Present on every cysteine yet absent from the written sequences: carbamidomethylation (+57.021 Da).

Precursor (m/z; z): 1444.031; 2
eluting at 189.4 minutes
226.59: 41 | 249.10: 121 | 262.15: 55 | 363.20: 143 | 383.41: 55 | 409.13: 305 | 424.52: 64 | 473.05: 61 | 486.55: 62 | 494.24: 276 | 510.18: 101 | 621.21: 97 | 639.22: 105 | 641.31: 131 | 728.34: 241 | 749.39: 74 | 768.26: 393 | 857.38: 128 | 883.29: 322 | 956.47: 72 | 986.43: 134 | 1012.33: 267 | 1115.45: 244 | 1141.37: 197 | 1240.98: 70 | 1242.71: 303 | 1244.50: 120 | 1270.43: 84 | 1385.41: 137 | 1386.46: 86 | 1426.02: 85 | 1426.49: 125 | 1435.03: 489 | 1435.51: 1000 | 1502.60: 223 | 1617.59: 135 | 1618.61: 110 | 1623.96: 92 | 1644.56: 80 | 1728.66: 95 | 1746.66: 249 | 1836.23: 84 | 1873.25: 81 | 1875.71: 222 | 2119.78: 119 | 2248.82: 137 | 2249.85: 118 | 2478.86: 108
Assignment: (pyro)-QHCTEEDEEEDEEEEEESFMTSR
ID confidence: very strong
Chemical formula: C113H163N29O56S2 | Theoretical neutral mass: 2886.0240 Da | Taxon: Homo sapiens | Order not fixed by the main ion series: Q1-H2, S22-R23
Peaks accounted for:
262.15	y2 +SR
363.20	y3 +T
494.24	y4 +M
641.31	y5 +F
728.34	y6 +S
857.38	y7 +E
986.43	y8 +E
1115.45	y9 +E
1244.50	y10 +E
1502.60	y12 +EE
1746.66	y14 +ED
1875.71	y15 +E
2119.78	y17 +DE
2248.82	y18 +E
249.10	b2 +(pyro)-QH
409.13	b3 +C
510.18	b4 +T
639.22	b5 +E
768.26	b6 +E
883.29	b7 +D
1012.33	b8 +E
1141.37	b9 +E
1270.43	b10 +E
1728.66	y14-H2O
621.21	b5-H2O
1435.03	p-H2O²⁺
1435.51	p-NH3²⁺

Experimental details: The sample originates from Homo sapiens. Proteins were subjected to digestion with trypsin. The technique used to fragment the peptides was HCD.